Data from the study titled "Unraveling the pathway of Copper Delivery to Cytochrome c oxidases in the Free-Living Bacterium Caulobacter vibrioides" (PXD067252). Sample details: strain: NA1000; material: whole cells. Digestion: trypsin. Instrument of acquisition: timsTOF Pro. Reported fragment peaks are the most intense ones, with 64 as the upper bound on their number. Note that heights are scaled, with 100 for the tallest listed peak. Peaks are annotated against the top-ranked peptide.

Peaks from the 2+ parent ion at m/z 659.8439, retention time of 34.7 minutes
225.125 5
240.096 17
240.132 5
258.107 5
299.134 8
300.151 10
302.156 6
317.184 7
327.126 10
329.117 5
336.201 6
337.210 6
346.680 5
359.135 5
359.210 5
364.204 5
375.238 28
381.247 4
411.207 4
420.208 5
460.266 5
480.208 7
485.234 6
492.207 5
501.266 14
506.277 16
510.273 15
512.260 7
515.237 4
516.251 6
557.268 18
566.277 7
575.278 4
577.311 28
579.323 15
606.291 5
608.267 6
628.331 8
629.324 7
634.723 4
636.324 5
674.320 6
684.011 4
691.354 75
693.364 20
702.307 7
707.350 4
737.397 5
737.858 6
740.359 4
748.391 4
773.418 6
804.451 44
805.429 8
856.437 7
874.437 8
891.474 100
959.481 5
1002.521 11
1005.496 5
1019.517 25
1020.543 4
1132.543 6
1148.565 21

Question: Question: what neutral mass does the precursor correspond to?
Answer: 1317.673 Da = 2 × (m/z − 1.00728).

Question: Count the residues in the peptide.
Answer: Residues: 12.

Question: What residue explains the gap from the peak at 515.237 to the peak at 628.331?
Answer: Measured gap 113.094 versus residue mass 113.084: a match to leucine or isoleucine (L/I).

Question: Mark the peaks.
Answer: 375.238 (y3 +TVR) | 506.277 (y4 +M) | 577.311 (y5 +A) | 691.354 (y6 +N) | 804.451 (y7 +I) | 891.474 (y8 +S) | 1019.517 (y9 +Q) | 510.273 (y9(2+)) | 1148.565 (y10 +E) | 300.151 (b3 +GLE) | 515.237 (b5 +QS) | 628.331 (b6 +I) | 674.320 (y6-17) | 874.437 (y8-17) | 1002.521 (y9-17) | 501.266 (y9-18(2+)) | 566.277 (y10-17(2+)) | 240.096 (internal-EQ-18) | 258.107 (internal-EQ)

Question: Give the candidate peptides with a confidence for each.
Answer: GLEQSINAMTVR - 99%

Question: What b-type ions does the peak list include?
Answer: b3, b5 and b6.

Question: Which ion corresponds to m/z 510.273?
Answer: That peak, m/z 510.273, is y9(2+): the last 9 residues (QSINAMTVR), charge 2+.

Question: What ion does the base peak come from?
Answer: mz=891.474; ion=y8; description=the last 8 residues (SINAMTVR), charge 1+